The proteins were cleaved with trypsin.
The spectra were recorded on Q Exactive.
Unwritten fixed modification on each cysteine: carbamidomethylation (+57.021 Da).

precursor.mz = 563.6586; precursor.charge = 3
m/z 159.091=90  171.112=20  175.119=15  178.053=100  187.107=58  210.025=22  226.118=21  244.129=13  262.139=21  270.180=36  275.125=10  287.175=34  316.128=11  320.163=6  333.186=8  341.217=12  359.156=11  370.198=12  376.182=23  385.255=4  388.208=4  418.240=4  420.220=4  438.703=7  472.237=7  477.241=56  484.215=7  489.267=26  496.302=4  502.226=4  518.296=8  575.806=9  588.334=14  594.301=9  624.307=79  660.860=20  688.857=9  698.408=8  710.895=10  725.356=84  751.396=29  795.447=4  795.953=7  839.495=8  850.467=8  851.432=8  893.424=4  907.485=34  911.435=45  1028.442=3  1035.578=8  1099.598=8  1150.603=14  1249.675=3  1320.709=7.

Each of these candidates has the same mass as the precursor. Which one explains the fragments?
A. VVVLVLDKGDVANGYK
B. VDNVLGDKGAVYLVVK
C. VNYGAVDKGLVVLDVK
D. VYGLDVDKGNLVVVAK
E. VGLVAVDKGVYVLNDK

The answer is E, VGLVAVDKGVYVLNDK. Totals of matched b and y ions: 1 for A, 1 for B, 1 for C, 2 for D and 17 for E.

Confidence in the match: 99%
What each peak is: 244.129 is y2-H2O, 262.139 is y2, 270.180 is b3, 341.217 is internal-GLVA, 359.156 is y3-NH3, 376.182 is y3, 472.237 is y4-NH3, 489.267 is y4, 518.296 is y9(2+), 575.806 is y10(2+), 588.334 is y5, 660.860 is y12(2+), 751.396 is y6, 795.447 is y15(2+), 795.953 is y15(2+)+i, 839.495 is b9, 850.467 is y7, 907.485 is y8, 1035.578 is y9, 1150.603 is y10, 1249.675 is y11, 1320.709 is y12